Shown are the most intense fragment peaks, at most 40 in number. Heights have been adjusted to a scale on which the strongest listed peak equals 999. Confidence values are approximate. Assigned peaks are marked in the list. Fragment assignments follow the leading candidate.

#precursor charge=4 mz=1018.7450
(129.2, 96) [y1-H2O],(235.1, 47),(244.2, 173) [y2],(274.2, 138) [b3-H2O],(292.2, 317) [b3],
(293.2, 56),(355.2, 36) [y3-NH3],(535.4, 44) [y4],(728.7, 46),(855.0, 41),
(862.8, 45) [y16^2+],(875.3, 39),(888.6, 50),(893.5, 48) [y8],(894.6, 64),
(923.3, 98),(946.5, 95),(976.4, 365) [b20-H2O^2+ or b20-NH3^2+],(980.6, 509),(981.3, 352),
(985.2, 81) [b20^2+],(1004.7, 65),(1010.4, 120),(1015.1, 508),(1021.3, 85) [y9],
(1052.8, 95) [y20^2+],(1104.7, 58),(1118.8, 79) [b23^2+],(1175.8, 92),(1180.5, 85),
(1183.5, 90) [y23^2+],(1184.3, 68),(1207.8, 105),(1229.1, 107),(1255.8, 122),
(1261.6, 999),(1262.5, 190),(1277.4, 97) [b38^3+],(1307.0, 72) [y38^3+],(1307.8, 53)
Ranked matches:
#1 GPHPSSTVGLEEDSGKESSSPVALKGQGQGFQASAEYQPK [very likely]
Modifications: none; Theoretical neutral mass: 4070.9457 Da; Precursor mass error: +1.3 ppm; Intensity explained: 32%; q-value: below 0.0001; Source protein: Pleckstrin homology domain-containing family G member 3 (Plekhg3, Q4VAC9); Species: Mus musculus; Order not fixed by the main ion series: G1-P2, P4-E17, P21-A23, K25-F31, A33-E36, Y37-Q38, P39-K40

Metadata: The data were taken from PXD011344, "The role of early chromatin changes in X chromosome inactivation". Taxon: Mus musculus. Experimental condition: strain: TX1072 female embryonic stem cell line or derived clone; material: embryonic stem cell nuclear extract; extract: anti-FLAG immunoprecipitation, on-bead digest. Proteins were proteolysed with trypsin. Fragment spectra were generated by HCD and measured on Orbitrap Fusion. MS2 resolution: low (0.5 m/z tolerance).